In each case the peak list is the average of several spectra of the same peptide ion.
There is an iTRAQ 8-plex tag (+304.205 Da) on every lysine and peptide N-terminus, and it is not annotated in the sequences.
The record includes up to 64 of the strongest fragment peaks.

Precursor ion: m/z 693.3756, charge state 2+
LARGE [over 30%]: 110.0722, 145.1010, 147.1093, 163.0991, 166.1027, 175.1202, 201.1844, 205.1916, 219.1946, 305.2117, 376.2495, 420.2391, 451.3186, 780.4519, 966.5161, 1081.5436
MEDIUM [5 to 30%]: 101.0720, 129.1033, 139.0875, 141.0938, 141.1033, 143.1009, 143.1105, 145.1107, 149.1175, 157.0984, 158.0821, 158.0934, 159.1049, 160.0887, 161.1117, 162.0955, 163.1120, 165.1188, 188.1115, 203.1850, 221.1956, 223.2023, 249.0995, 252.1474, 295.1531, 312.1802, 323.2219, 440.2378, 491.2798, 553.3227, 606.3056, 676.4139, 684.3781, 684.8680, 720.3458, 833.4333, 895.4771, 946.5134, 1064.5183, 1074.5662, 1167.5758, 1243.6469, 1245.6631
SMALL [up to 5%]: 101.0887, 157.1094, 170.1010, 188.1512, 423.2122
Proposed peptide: DADNLLQHR
How sure: 0.99
Alternatives: none
PTMs: only the fixed ones
Elemental formula: C51[13C]7H96N19[15N]O19
Monoisotopic mass: 1384.7366 Da
Matched intensity: 34%
Backbone bonds with an ion: 8 of 8
Protein: Fructose-bisphosphate aldolase class 1 (fbaB, P0A991)
Protein's organism: Escherichia coli
Order taken from the database: none
Fragment annotation:
y1+	175.1202
b1+	420.2391
imm(H)	110.0722
y6+	780.4519
y8+	966.5161
tag ion	305.2117
b3+	606.3056
y2-NH3+	295.1531
b2+	491.2798
b4+	720.3458
y2+	312.1802
b5+	833.4333
precursor-NH3++	684.8680
y1-NH3+	158.0934
precursor-H2O++	684.3781
b6+	946.5134
y4+	553.3227
y3+	440.2378
y7+	895.4771
b7+	1074.5662
imm(Q)	101.0720
y3-NH3+	423.2122
y1-H2O+	157.1094

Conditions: The sample material stems from Escherichia coli. Fragmentation was carried out by HCD.